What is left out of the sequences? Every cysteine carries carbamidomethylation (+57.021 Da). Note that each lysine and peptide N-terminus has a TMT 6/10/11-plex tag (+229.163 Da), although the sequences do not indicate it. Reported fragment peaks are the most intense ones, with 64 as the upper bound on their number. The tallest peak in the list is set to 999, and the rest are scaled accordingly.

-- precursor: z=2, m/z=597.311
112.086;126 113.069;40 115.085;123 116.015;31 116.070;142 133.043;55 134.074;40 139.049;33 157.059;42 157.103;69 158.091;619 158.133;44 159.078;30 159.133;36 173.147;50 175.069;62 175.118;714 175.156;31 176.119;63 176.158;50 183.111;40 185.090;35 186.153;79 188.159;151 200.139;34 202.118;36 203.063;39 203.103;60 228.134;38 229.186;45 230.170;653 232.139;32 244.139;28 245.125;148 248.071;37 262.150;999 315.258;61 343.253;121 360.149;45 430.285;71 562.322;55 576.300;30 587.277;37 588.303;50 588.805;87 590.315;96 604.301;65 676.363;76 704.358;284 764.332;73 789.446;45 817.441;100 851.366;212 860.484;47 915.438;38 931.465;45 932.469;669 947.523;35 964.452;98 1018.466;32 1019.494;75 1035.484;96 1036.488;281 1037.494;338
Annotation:
175.118	y1
262.150	y2
604.301	y5
764.332	y6
851.366	y7
343.253	b1
430.285	b2
590.315	b3
704.358	b4
817.441	b5
932.469	b6
1019.494	b7
158.091	y1-NH3
244.139	y2-H2O
245.125	y2-NH3
360.149	y3-NH3
587.277	y5-NH3
915.438	b6-NH3
315.258	a1
562.322	a3
676.363	a4
789.446	a5
588.303	parent-H2O^2+
200.139	int NL-CO
228.134	int NL
248.071	int SC
112.086	immonium R-NH3
133.043	immonium C(cam)
230.170	whole tag
Leading candidate: LSCNLDSR
Est. probability: 0.99
Elemental formula: C45[13C]4H85N14[15N]O17S
Bonds covered: 7 of 7
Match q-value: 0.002
Peptide ends: one end was not made by the enzyme
Order not shown by the fragments: none

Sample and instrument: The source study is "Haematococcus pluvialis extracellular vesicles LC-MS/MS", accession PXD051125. Sample conditions: organism: Haematococcus pluvialis; material: extracellular vesicles from culture medium; treatment: high light (350 µmol/m2/s) and sodium acetate (45 mM) stress; extract: exosome protein extraction kit, tryptic peptides; method: TMT labelling, HPLC fractionation, LC-MS/MS. Digestion protease: trypsin.